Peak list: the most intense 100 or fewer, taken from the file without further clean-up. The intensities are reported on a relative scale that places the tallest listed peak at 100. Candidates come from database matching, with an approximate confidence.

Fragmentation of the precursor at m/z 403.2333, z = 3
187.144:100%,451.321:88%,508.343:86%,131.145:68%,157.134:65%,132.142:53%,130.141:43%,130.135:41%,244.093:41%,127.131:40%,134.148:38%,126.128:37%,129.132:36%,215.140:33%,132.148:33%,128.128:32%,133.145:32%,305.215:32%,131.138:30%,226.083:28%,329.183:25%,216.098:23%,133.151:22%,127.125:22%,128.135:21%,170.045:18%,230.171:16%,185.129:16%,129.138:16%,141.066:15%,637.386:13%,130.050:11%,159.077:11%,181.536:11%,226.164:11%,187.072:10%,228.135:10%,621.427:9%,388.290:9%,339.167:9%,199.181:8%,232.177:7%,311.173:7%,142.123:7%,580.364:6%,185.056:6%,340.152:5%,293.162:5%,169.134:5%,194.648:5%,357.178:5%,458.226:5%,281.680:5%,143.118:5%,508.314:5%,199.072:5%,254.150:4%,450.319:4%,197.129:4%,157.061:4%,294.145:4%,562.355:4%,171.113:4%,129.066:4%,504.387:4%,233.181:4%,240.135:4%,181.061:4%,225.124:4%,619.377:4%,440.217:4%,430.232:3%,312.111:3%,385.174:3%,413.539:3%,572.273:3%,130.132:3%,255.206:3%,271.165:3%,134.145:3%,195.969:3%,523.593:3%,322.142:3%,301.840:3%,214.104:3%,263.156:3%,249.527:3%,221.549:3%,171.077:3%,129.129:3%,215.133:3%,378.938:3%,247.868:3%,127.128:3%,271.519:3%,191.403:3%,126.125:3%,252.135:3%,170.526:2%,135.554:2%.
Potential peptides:
* TINELGEK(+304.21) (confidence 0.99)
Modified residues: a TMTpro tag on K8
Molecular formula: C46[13C]7H91N11[15N]2O18
Mass error: +0.0 ppm
Protein match: Dihydrolipoyllysine-residue succinyltransferase component of 2-oxoglutarate dehydrogenase complex, mitochondrial (Dlst, Q9D2G2)
Position in protein: 347-354
Measured neutral mass: 1206.678 Da
Order not shown by the fragments: T1-I2
Ion assignments:
mz,ion
187.144,a2
451.321,y1
131.145,tag reporter
132.142,tag reporter
130.141,tag reporter
130.135,tag reporter
127.131,tag reporter
134.148,tag reporter
126.128,tag reporter
129.132,tag reporter
215.140,b2
132.148,tag reporter
128.128,tag reporter
133.145,tag reporter
305.215,cleaved tag
131.138,tag reporter
329.183,b3
133.151,tag reporter
127.125,tag reporter
128.135,tag reporter
129.138,tag reporter
637.386,y3
226.164,y1^2+
339.167,INE-H2O internal
311.173,b3-H2O
580.364,y2
357.178,INE internal
458.226,b4
281.680,y2-H2O^2+
197.129,b2-H2O
562.355,y2-H2O
619.377,y3-H2O
440.217,b4-H2O
430.232,a4
130.132,tag reporter
134.145,tag reporter
129.129,tag reporter
127.128,tag reporter
126.125,tag reporter

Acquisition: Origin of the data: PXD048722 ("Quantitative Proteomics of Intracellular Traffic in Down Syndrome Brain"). The sample comes from Mus musculus. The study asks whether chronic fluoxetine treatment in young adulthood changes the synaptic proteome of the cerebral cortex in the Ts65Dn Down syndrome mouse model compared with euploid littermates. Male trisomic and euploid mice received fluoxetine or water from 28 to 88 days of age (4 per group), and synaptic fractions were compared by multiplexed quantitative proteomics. Cortex synaptic (Triton-insoluble) fraction; urea/thiourea extraction, barocycler trypsin digestion, TMTpro 16plex labelling, high-pH reversed-phase fractionation with concatenation; nanoLC C18 on Orbitrap Eclipse with FAIMS (CV -45/-60/-75), HCD MS2. The sample: strain: Ts65Dn x B6C3F1 offspring; material: cerebral cortex synaptic fraction; extract: Triton-insoluble synaptic fraction. The protease used was trypsin.